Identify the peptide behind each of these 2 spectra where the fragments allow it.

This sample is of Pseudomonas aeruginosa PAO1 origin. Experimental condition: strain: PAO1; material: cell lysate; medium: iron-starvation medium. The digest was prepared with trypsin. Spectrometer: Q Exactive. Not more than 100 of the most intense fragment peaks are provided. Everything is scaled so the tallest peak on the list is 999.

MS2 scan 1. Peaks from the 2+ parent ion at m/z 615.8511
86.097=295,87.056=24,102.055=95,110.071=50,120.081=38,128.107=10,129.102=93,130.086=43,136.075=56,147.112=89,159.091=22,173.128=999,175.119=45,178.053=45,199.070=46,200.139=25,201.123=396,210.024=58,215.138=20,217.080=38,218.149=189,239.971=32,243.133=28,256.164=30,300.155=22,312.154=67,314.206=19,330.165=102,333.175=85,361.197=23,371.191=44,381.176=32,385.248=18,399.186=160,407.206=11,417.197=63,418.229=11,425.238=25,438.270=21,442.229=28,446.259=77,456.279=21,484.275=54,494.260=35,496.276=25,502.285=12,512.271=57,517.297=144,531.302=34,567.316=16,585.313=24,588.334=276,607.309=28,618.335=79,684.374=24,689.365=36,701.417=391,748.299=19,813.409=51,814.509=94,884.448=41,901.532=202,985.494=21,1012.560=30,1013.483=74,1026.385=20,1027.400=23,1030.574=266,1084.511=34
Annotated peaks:
| m/z | ion |
|---|---|
| 86.097 | immonium L/I |
| 102.055 | immonium E |
| 129.102 | y_1-18 |
| 130.086 | y_1-17 |
| 147.112 | y_1 |
| 173.128 | a_2 |
| 199.070 | int. ES-18 |
| 200.139 | y_2-18 |
| 201.123 | b_2 |
| 215.138 | int. IE-28 |
| 217.080 | int. ES |
| 218.149 | y_2 |
| 243.133 | int. IE |
| 256.164 | int. IAA |
| 300.155 | int. ALD |
| 312.154 | b_3-18 |
| 314.206 | int. SII |
| 330.165 | b_3 |
| 333.175 | y_3 |
| 371.191 | int. AALD |
| 399.186 | b_4-18 |
| 417.197 | b_4 |
| 446.259 | y_4 |
| 512.271 | b_5-18 |
| 517.297 | y_5 |
| 588.334 | y_6 |
| 701.417 | y_7 |
| 901.532 | y_9 |
| 1012.560 | y_10-18 |
| 1030.574 | y_10 |
Putative peptide: SIESIIAALDAK, 50%; SIESIIAAIDAK, 50%
Precursor neutral mass: 1229.688 Da

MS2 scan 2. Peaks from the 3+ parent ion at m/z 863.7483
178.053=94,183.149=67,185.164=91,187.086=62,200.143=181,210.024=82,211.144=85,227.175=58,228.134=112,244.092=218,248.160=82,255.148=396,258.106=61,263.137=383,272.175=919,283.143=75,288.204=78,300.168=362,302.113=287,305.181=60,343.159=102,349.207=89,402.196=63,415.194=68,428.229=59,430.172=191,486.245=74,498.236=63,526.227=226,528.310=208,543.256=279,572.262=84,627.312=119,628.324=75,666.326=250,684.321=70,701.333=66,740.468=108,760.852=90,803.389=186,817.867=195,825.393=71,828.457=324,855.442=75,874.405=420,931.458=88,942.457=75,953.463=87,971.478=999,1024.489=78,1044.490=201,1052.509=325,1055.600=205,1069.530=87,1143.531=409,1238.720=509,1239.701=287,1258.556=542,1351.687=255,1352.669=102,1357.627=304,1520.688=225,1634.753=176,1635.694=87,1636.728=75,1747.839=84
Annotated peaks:
| m/z | ion |
|---|---|
| 227.175 | int. IL |
| 228.134 | int. LN |
| 244.092 | int. QD |
| 248.160 | y_2 |
| 263.137 | int. YV |
| 272.175 | a_2 |
| 300.168 | b_2 |
| 302.113 | int. DW |
| 349.207 | y_3 |
| 402.196 | y_7^2 |
| 415.194 | int. DWI |
| 428.229 | b_3 |
| 430.172 | int. QDW |
| 486.245 | y_9^2 |
| 526.227 | b_4-17 |
| 543.256 | b_4 |
| 572.262 | y_11^2 |
| 666.326 | y_6 |
| 760.852 | y_14^2 |
| 803.389 | y_7 |
| 817.867 | y_15^2 |
| 825.393 | b_6-17 |
| 874.405 | y_16^2 |
| 953.463 | y_9-18 |
| 971.478 | y_9 |
| 1052.509 | b_8-17 |
| 1069.530 | b_8 |
| 1143.531 | y_11 |
| 1258.556 | y_12 |
| 1357.627 | y_13 |
| 1520.688 | y_14 |
| 1634.753 | y_15 |
| 1747.839 | y_16 |
Putative peptide: WLQDWILNYVDGDPAHSTETTK, 99%
Backbone bonds with an ion: 14 of 21; Precursor neutral mass: 2588.223 Da